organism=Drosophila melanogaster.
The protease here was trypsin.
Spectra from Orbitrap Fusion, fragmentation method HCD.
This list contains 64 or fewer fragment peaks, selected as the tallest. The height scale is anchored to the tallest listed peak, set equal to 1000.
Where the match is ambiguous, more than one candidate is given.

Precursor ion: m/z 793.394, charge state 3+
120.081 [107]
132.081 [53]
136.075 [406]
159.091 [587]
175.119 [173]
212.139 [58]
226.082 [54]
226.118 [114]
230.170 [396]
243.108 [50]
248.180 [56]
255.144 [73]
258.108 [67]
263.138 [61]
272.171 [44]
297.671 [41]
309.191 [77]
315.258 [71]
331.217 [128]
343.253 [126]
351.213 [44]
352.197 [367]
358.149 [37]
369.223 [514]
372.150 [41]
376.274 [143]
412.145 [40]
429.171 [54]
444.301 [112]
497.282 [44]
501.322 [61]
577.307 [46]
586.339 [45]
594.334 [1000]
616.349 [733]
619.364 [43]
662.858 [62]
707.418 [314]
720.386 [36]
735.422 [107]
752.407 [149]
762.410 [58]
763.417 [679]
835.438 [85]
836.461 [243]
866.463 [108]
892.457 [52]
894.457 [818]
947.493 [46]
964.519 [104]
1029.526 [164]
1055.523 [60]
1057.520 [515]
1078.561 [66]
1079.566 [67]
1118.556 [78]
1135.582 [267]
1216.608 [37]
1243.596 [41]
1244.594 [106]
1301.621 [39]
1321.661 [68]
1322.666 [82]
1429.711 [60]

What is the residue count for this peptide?
Its length is 18 residues.

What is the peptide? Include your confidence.
(+229.16)-TIGDFMYWGNQEIPQPPR
Reliability: 0.99

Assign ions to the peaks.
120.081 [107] [imm(F)]
132.081 [53] [?]
136.075 [406] [imm(Y)]
159.091 [587] [imm(W)]
175.119 [173] [y1]
212.139 [58] [?]
226.082 [54] [?]
226.118 [114] [internal-PQ]
230.170 [396] [tag ion]
243.108 [50] [internal-NQ]
248.180 [56] [?]
255.144 [73] [y2-NH3]
258.108 [67] [internal-QE]
263.138 [61] [?]
272.171 [44] [y2]
297.671 [41] [y5²⁺]
309.191 [77] [?]
315.258 [71] [?]
331.217 [128] [b1]
343.253 [126] [?]
351.213 [44] [y3-H2O]
352.197 [367] [y3-NH3]
358.149 [37] [internal-WGN]
369.223 [514] [y3]
372.150 [41] [internal-NQE]
376.274 [143] [?]
412.145 [40] [?]
429.171 [54] [internal-GNQE]
444.301 [112] [b2]
497.282 [44] [y4]
501.322 [61] [b3]
577.307 [46] [y5-NH3]
586.339 [45] [?]
594.334 [1000] [y5]
616.349 [733] [b4]
619.364 [43] [?]
662.858 [62] [?]
707.418 [314] [y6]
720.386 [36] [?]
735.422 [107] [a5]
752.407 [149] [?]
762.410 [58] [?]
763.417 [679] [b5]
835.438 [85] [?]
836.461 [243] [y7]
866.463 [108] [a6]
892.457 [52] [?]
894.457 [818] [b6]
947.493 [46] [y8-NH3]
964.519 [104] [y8]
1029.526 [164] [a7]
1055.523 [60] [?]
1057.520 [515] [b7]
1078.561 [66] [y9]
1079.566 [67] [y9 M+1]
1118.556 [78] [y10-NH3]
1135.582 [267] [y10]
1216.608 [37] [?]
1243.596 [41] [b8]
1244.594 [106] [?]
1301.621 [39] [?]
1321.661 [68] [y11]
1322.666 [82] [y11 M+1]
1429.711 [60] [?]

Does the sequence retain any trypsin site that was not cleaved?
There are none.

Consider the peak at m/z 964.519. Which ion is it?
m/z 964.519, ion y8, the last 8 residues (QEIPQPPR), charge 1+.

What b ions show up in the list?
b1, b2, b3, b4, b5, b6, b7 and b8.